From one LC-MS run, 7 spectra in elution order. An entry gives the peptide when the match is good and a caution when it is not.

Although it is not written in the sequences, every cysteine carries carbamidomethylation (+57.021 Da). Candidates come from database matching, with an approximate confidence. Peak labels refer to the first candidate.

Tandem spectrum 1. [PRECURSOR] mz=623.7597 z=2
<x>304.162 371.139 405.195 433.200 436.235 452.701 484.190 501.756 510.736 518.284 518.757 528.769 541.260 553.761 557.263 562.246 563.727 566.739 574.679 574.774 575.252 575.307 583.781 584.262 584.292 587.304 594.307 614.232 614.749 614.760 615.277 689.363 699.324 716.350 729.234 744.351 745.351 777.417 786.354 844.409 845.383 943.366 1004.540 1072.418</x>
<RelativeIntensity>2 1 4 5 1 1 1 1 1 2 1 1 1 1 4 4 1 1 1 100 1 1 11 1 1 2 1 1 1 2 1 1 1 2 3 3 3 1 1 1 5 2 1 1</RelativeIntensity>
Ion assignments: 304.16 y2 | 405.20 b3 | 433.20 y3 | 518.28 b4 | 562.25 y4 | 574.77 precursor-H3PO4^2+ | 587.30 b5-H3PO4 | 614.76 precursor-H2O^2+ | 716.35 b6-H3PO4 | 729.23 y5 | 744.35 y6-H3PO4 | 845.38 b7-H3PO4 | 943.37 b7 | 1072.42 b8
Assignment: (pyro)-QHRLS(ph)EEER [99%]
Chemical formula: C47H76N17O21P
Mass error: -7.3 ppm
Bond coverage: 6 of 8
Taxon: Homo sapiens

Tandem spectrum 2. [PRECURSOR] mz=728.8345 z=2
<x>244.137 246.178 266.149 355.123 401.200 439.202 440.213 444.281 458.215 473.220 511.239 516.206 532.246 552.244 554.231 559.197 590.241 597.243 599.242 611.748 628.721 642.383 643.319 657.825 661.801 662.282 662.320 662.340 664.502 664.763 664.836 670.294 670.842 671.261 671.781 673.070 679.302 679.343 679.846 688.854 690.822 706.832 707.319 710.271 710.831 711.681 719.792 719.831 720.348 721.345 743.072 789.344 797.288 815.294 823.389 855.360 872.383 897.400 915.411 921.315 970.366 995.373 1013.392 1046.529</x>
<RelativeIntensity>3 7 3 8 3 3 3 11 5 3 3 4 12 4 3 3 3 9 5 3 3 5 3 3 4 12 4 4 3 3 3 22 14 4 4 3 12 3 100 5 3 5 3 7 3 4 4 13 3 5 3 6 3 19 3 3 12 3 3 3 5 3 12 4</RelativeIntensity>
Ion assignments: 244.14 b2 | 246.18 y2 | 444.28 y4 | 458.22 b9-H3PO4^2+ | 597.24 b11-H2O^2+ | 642.38 y6 | 679.85 precursor-H3PO4^2+ | 719.83 precursor-H2O^2+ | 797.29 b7-H2O | 815.29 b7 | 915.41 b9-H3PO4 | 995.37 b9-H2O | 1013.39 b9 | 1046.53 y10
Assignment: RSS(ph)TSSEPTPTVK [45%] or RS(ph)STSSEPTPTVK [20%] or RSSTS(ph)SEPTPTVK [15%] or RSST(ph)SSEPTPTVK [5%]
The fragments leave the site open.
Taxon: Homo sapiens

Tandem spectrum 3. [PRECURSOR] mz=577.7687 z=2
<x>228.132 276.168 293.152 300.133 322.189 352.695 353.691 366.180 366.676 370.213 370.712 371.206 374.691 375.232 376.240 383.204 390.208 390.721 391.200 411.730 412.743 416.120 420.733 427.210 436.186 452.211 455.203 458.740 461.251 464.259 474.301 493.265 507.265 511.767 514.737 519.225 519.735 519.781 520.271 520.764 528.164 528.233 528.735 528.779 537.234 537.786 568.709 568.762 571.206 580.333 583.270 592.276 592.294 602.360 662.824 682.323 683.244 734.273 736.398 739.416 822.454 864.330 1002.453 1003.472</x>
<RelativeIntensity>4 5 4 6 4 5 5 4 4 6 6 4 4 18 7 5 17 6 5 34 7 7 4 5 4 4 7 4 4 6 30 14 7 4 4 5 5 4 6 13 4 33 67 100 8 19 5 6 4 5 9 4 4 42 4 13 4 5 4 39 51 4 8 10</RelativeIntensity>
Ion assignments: 228.13 int. QV | 276.17 y2 | 370.21 y6^2+ | 375.23 y3 | 391.20 b7-H3PO4^2+ | 411.73 y7-H3PO4^2+ | 416.12 b3 | 452.21 y7-NH3^2+ | 455.20 b4-H3PO4 | 464.26 int. HQVV | 474.30 y4 | 493.27 y8-H3PO4^2+ | 528.78 precursor-H3PO4^2+ | 568.76 precursor-H2O^2+ | 602.36 y5 | 682.32 b6-H3PO4 | 739.42 y6 | 822.45 y7-H3PO4
Assignment: AYT(ph)HQVVTR [99%]
Chemical formula: C47H76N15O17P
Mass error: -4.6 ppm
Bond coverage: 5 of 8
Taxon: Homo sapiens

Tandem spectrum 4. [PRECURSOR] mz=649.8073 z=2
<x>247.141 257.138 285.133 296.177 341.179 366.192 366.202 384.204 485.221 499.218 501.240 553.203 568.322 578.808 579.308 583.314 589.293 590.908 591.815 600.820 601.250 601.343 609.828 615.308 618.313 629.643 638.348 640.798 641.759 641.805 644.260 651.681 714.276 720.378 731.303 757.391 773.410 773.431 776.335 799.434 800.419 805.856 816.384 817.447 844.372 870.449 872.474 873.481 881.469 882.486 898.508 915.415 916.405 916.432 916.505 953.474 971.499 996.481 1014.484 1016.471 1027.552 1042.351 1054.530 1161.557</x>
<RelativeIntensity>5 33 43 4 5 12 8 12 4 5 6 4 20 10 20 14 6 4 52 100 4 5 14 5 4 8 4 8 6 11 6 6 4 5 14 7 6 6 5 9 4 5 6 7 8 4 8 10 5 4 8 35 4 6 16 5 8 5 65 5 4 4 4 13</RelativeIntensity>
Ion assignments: 247.14 int. FV | 257.14 a2 | 285.13 b2 | 366.19 b3-H2O | 384.20 b3 | 568.32 b5 | 600.82 precursor-H3PO4^2+ | 640.80 precursor-H2O^2+ | 644.26 y5 | 714.28 y6-NH3 | 731.30 y6 | 817.45 y8-H3PO4 | 844.37 y7 | 870.45 b8 | 915.42 y8 | 916.51 y9-H3PO4 | 953.47 b9-H2O | 971.50 b9 | 996.48 y9-H2O | 1014.48 y9 | 1054.53 b10-H3PO4 | 1161.56 y10
Assignment: HFVALSTNTT(ph)K [80%] or HFVALSTNT(ph)TK [10%]
The fragments leave the site open.
Taxon: Homo sapiens

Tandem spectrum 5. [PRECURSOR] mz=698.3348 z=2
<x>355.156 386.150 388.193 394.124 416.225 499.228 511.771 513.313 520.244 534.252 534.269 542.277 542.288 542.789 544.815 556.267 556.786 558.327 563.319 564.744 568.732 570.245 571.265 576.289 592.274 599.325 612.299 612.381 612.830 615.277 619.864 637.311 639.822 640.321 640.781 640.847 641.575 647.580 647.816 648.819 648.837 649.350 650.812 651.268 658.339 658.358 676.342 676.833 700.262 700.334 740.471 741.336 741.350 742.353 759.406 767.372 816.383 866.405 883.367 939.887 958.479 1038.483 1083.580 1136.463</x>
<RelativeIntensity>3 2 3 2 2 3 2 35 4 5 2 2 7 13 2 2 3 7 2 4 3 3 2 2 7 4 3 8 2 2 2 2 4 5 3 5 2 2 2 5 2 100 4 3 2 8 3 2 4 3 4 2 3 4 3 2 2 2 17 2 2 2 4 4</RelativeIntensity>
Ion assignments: 513.31 y4 | 534.25 y8^2+ | 542.29 y9-H3PO4^2+ | 612.38 y5 | 647.82 y10^2+ | 649.35 precursor-H3PO4^2+ | 740.47 y6 | 883.37 b7
Assignment: TLNS(ph)CKVPQIR [99%]
Chemical formula: C55H99N18O20PS
Mass error: -13.7 ppm
Bond coverage: 5 of 10
Taxon: Homo sapiens

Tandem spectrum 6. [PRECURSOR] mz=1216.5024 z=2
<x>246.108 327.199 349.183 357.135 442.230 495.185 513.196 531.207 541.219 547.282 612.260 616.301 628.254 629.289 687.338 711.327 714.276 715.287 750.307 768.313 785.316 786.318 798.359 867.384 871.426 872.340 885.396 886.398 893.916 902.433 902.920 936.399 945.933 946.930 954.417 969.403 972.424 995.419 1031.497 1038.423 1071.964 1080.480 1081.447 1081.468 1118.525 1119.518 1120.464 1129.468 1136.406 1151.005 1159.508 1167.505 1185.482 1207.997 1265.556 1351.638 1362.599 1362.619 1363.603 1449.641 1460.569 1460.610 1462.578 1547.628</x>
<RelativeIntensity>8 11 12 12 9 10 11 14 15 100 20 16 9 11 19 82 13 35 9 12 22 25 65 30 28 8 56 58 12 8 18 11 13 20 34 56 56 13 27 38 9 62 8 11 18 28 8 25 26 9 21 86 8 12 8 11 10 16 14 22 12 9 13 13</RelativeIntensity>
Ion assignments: 349.18 y3 | 442.23 int. PSAVS | 513.20 b6-H2O | 531.21 b6 | 541.22 int. PGDSPS | 547.28 y5 | 616.30 y6-H3PO4 | 628.25 b7 | 687.34 y7-H3PO4 | 714.28 y6 | 715.29 b8 | 768.31 b9-H2O | 785.32 y7 | 786.32 b9 | 867.38 b10-H2O | 871.43 y9-H3PO4 | 872.34 y8 | 885.40 b10 | 886.40 b10 M+1 | 902.43 y18-H3PO4^2+ | 945.93 y19-H3PO4^2+ | 954.42 b11-H2O | 969.40 y9 | 972.42 b11 | 1038.42 y10-H3PO4 | 1080.48 y22-H3PO4^2+ | 1120.46 y22-H2O^2+ | 1129.47 y22^2+ | 1136.41 y10 | 1167.51 precursor-H3PO4^2+ | 1208.00 precursor-NH3^2+ | 1265.56 y12-H3PO4 | 1362.60 y13-H3PO4 | 1363.60 y13-H3PO4 M+1 | 1449.64 y14-H3PO4 | 1460.57 y13 | 1547.63 y14
Assignment: SSPGDSPSAVSPNLS(ph)PSAS(ph)PTSSR [98%]
Chemical formula: C92H152N28O45P2
Mass error: -1.6 ppm
Bond coverage: 14 of 23
Taxon: Homo sapiens

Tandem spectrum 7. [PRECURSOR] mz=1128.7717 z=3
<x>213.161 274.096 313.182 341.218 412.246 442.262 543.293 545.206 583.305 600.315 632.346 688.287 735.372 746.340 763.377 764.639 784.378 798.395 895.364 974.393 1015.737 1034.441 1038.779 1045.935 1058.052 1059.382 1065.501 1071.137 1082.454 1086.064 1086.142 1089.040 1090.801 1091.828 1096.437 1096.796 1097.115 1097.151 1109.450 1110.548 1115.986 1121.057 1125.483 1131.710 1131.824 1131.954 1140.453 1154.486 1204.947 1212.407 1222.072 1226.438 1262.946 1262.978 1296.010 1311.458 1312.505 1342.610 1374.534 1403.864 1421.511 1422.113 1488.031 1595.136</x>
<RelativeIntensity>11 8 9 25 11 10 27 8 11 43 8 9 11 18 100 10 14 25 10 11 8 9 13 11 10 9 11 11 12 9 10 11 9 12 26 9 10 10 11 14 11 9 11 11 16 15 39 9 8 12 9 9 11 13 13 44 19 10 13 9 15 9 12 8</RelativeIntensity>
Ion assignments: 213.16 b2 | 341.22 b3 | 543.29 b5 | 600.32 b6 | 746.34 b7-NH3 | 763.38 b7 | 1058.05 y27^3+ | 1212.41 y20^2+ | 1262.95 y21^2+ | 1311.46 y22^2+ | 1421.51 y24^2+
Assignment: VLQAMGYPTGFDADIECMSSDEKS(ph)DNES(ph)K [30%] or VLQAMGYPTGFDADIECMS(ph)SDEKSDNES(ph)K [20%] or VLQAMGYPTGFDADIECMSS(ph)DEKSDNES(ph)K [20%] or VLQAMGYPTGFDADIECMS(ph)SDEKS(ph)DNESK [10%]
The fragments leave the site open.

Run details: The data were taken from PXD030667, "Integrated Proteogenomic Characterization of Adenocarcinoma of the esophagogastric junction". Taxon: Homo sapiens. Digestion enzyme: trypsin. The peptides were measured on autoflex.